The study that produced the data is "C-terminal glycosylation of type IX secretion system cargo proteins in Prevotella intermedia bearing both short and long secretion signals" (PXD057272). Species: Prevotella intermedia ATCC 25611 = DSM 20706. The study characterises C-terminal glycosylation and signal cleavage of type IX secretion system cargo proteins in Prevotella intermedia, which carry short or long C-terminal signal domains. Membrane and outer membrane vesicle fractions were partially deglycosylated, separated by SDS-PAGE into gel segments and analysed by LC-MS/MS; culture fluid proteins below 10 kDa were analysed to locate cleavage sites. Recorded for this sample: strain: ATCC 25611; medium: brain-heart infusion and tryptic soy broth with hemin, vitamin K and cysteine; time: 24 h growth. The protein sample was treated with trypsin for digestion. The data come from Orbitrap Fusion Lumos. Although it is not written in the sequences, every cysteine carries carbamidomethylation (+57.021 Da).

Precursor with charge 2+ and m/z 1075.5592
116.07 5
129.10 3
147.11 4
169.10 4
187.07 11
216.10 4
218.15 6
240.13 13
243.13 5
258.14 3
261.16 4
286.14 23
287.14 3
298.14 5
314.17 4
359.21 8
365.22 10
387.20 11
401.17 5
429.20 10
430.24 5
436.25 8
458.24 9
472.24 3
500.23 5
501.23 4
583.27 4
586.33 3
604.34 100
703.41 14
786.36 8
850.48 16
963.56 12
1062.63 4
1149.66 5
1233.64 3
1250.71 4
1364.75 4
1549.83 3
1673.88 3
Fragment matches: 129.10 (y_1-18), 147.11 (y_1), 169.10 (int(PA)), 187.07 (b_2), 216.10 (int(TN)), 218.15 (y_2), 240.13 (int(PAA)), 243.13 (int(VE[Methyl])), 258.14 (a_3), 261.16 (int(IF)), 286.14 (b_3), 287.14 (int(ATN)), 314.17 (int(AVE[Methyl])), 365.22 (y_3), 387.20 (int(PAAF)), 429.20 (b_4), 436.25 (y_4), 458.24 (int(PAAFA)), 472.24 (a_5), 500.23 (b_5), 583.27 (b_6-18), 604.34 (y_6), 703.41 (y_7), 786.36 (b_8), 850.48 (y_8), 963.56 (y_9), 1062.63 (y_10), 1149.66 (y_11), 1250.71 (y_12), 1364.75 (y_13), 1549.83 (y_15)
Peptide call: DAVE[Methyl]ATNANTSVIFVPAAFAK 0.90
Modified residues: methylation on E4
Elemental formula: C97H152N24O31
Mass error: -0.8 ppm
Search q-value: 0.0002
From protein: Succinate--CoA ligase [ADP-forming] subunit alpha (sucD, A0A0H5B3L8)
Residues: 59-79
Organism: Prevotella intermedia
Order not shown by the fragments: D1-A2, N7-A8, P16-A17